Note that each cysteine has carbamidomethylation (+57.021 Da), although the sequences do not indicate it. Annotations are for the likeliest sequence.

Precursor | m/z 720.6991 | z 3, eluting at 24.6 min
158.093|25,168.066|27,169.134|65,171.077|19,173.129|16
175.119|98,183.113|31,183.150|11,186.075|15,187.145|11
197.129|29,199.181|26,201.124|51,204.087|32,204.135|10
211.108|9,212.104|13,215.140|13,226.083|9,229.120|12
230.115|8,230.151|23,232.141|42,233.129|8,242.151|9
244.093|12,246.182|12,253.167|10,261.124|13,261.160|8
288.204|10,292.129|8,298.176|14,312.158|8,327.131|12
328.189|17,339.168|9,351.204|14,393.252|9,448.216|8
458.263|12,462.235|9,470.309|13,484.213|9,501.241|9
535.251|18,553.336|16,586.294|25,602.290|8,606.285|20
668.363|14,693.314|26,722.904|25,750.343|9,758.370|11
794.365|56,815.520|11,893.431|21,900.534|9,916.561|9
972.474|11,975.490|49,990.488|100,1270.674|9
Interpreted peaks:
y1	175.12
y2	232.14
y4	448.22
y5	535.25
y6	606.29
y7	693.31
y8	794.37
y9	893.43
y10	990.49
b2	229.12
b4	458.26
y1-NH3	158.09
y10-H2O	972.47
b2-H2O	211.11
b3-H2O	312.16
b5-H2O	553.34
b6-H2O	668.36
a2	201.12
int(PV-CO)	169.13
int(PV)	197.13
int(TK)	230.15
int(PVT)	298.18
Suggested sequence: EVTKLDN(deam)GQALPVTSASSEGR
Assignment confidence: good, 85%
Other contenders: EVTKLDNGQ(deam)ALPVTSASSEGR (speculative, 15%)
The doubt is over which residue is modified.
PTMs: deamidation on N7
Molecular formula: C89H150N26O36
Error: +2.3 ppm
Source protein: Solute carrier family 13 member 2 (SLC13A2, Q13183)
Position in protein: 187-207
Protein's organism: Homo sapiens
Measured neutral mass: 2159.075 Da

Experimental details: Sample source (organism): Homo sapiens. Experimental condition: material: urinary exosomes. Protease for the digest: trypsin. Dissociation method: HCD.